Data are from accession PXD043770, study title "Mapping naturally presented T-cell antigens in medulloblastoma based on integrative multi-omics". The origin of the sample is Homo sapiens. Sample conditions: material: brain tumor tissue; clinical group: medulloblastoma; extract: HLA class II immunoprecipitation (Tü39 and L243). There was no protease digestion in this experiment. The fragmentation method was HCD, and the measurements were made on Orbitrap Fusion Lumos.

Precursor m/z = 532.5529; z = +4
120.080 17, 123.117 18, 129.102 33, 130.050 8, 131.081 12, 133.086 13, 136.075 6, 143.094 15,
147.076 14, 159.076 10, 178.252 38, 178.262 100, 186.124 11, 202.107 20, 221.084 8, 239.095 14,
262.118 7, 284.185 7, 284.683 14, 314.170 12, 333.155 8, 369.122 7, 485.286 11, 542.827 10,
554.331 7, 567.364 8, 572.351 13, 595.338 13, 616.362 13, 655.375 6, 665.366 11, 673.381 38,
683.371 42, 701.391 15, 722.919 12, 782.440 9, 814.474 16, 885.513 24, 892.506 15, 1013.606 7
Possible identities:
- GTGKPLEVNFAKALELRGVQ: almost certain, 99%
Mods: none | Chemical formula: C95H159N27O28 | Mass error: -1.1 ppm | Intensity explained: 53% | Backbone bonds with an ion: 13 of 19 | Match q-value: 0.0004 | Taxon: Homo sapiens
What each peak is: 147.08 [y1], 572.35 [y5], 701.39 [y6], 814.47 [y7], 885.51 [y8], 1013.61 [y9], 542.83 [y10^2+], 616.36 [y11^2+], 673.38 [y12^2+], 722.92 [y13^2+], 892.51 [y16^2+], 595.34 [y16^3+], 159.08 [b2], 554.33 [b6], 683.37 [b7], 782.44 [b8], 130.05 [y1-NH3], 665.37 [b7-H2O], 131.08 [a2], 655.38 [a7], 186.12 [internal GK], 262.12 [internal NF], 314.17 [internal ALE], 333.16 [internal NFA], 120.08 [imm. F]